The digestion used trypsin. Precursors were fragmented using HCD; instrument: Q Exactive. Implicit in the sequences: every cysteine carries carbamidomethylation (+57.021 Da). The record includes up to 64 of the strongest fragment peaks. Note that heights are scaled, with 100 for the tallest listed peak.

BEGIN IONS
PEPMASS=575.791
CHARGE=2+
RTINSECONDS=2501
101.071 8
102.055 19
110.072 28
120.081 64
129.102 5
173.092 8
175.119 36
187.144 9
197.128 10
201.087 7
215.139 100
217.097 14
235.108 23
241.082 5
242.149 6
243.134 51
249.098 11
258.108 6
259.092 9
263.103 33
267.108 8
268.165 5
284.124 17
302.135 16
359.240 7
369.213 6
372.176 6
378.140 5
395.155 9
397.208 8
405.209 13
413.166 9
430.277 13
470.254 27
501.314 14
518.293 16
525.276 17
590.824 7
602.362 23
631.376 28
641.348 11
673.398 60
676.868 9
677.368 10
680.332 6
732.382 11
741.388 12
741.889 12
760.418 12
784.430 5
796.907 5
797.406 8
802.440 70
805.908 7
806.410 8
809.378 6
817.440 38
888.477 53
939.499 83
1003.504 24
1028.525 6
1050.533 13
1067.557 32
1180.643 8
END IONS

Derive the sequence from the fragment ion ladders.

Neutral precursor mass: 1149.567 Da, from m/z 575.791 at charge 2+.

Reading the y ions from the C-terminus, with water plus a proton (19.018) as the start:
y1 175.119: +156.101 = R
y3 405.209: +230.090 = possibly E + T, or M + V (order not shown)
y4 518.293: +113.084 = L/I
y5 631.376: +113.083 = L/I
y6 760.418: +129.042 = E
y7 817.440: +57.022 = G
y8 888.477: +71.037 = A
y9 1003.504: +115.027 = D
Gap between the last y ion and the whole peptide (MH+): 147.07 = F

Reading, N- to C-terminus: FDAGELL[230.090]R (unresolved stretches are given as masses). Any L could be I.

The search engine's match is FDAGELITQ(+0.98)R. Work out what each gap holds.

Gap 230.090 -> TQ(+0.98) (230.090)
Its calculated mass is 1149.567 Da, and the precursor gives 1149.567.

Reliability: 98%
Fragment matches: 120.081 -> F immonium, 888.477 -> y8+, 817.440 -> y7+, 175.119 -> y1+, 263.103 -> b2+, 631.376 -> y5+, 1003.504 -> y9+, 235.108 -> a2+, 102.055 -> E immonium, 518.293 -> y4+, 405.209 -> y3+, 760.418 -> y6+, 258.108 -> internal AGE